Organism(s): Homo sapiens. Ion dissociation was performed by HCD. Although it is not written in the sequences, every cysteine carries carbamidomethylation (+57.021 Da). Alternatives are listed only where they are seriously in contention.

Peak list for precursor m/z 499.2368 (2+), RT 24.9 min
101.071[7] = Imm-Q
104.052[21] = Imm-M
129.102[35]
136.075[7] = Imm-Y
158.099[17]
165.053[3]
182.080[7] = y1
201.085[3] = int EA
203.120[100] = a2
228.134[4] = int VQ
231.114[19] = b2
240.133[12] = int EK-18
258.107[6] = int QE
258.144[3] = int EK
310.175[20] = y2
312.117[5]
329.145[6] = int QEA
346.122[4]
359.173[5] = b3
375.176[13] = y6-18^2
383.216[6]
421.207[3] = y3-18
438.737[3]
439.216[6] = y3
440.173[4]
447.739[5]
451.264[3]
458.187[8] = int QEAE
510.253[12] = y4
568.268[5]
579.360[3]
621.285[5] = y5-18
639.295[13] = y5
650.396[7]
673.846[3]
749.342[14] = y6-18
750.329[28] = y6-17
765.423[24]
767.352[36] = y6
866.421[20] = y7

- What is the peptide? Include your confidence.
  MVQEAEKY (prob. 99%)

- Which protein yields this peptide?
  Heat shock cognate 71 kDa protein (HSPA8, P11142), residues 518 to 525; it is shared, with other genes numbering 2.